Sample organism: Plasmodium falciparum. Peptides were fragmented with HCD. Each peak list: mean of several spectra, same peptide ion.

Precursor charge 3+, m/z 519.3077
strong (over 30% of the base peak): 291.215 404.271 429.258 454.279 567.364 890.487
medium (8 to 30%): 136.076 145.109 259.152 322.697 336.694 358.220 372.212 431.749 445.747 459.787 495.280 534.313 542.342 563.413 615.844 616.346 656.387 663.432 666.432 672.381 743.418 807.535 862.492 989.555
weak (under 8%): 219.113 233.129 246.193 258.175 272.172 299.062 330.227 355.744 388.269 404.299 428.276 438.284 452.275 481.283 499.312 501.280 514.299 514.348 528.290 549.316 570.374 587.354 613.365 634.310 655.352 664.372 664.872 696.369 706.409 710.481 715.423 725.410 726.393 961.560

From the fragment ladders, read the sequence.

The precursor sits at m/z 519.3077 with charge 3+, so the neutral mass is 1554.901 Da.

The y series is read from the C-terminus and starts from water plus a proton (19.018):
y1 291.215: +272.197 = K(+144.10)
y2 454.279: +163.064 = Y
y3 567.364: +113.085 = L/I
y4 666.432: +99.068 = V
From the last y ion to the intact peptide (MH+): 889.48 = an unassigned stretch

b ladder, read from the N-terminal end, beginning with a proton (1.007):
b? 672.381: +671.374 = an unassigned stretch
b? 743.418: +71.037 = A
b? 890.487: +147.069 = F
b? 989.555: +99.068 = V
From the last b ion up to MH+ less water: 548.34 = an unassigned stretch

The steps fix [gap 671.374]AFVLYK[iTRAQ4plex], where a mass stands for residues that they leave open. Leu and Ile weigh the same, so both are written L.

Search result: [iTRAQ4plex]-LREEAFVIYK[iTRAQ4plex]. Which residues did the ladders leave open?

Gap 671.374 -> [iTRAQ4plex]-LREE (671.372)
Calculated mass 1554.901 Da; observed 1554.901 Da.

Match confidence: 99%
Peaks accounted for:
m/z 136.076: imm(Y)
m/z 145.109: intact tag
m/z 219.113: int. AF
m/z 272.172: b3²⁺
m/z 291.215: y1
m/z 336.694: b4²⁺
m/z 372.212: b5²⁺
m/z 445.747: b6²⁺
m/z 454.279: y2
m/z 495.280: b7²⁺
m/z 567.364: y3
m/z 655.352: b4-NH3
m/z 666.432: y4
m/z 672.381: b4
m/z 715.423: a5
m/z 725.410: b5-H2O
m/z 726.393: b5-NH3
m/z 743.418: b5
m/z 862.492: a6
m/z 890.487: b6
m/z 961.560: a7
m/z 989.555: b7